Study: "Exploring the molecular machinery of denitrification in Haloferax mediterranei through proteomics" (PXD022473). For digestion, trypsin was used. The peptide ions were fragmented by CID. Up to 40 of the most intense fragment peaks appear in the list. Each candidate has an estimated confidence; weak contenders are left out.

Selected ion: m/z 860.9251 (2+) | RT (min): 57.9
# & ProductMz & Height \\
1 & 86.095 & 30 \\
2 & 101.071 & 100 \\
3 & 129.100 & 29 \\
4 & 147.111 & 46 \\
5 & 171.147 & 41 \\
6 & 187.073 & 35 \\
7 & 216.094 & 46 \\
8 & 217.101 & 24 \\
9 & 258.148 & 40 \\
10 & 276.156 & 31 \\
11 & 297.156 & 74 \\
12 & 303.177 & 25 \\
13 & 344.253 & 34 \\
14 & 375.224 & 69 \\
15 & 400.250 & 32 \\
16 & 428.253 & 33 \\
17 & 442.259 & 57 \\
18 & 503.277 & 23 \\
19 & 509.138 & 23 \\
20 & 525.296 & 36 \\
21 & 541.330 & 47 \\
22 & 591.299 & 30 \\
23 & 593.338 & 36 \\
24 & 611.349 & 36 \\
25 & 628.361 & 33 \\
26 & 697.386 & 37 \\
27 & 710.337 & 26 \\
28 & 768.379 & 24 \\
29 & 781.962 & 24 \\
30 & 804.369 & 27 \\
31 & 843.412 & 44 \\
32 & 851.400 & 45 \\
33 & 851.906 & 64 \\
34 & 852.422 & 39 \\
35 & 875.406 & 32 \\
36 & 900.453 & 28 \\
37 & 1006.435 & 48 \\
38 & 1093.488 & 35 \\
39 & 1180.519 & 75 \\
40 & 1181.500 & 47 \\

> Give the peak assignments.
y1 +K 147.111, y2 +E 276.156, y3 +V 375.224, y4 +Q 503.277, y7 +DEG 804.369, y8 +A 875.406, y9 +M 1006.435, y10 +S 1093.488, y11 +S 1180.519, b4 428.253, b5 +L 541.330, b6 +S 628.361, y1-H2O 129.100, y2-H2O 258.148, b3-H2O 297.156, b6-NH3 611.349, b7-H2O 697.386, b9-NH3 900.453, precursor-H2O(2+) 851.906, precursor-NH3(2+) 852.422, int. SQ 216.094, Imm-L/I 86.095, Imm-Q 101.071

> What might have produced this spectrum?
VSQLLSSMADEGQVEK
Probability: 99%
Other contenders: nothing close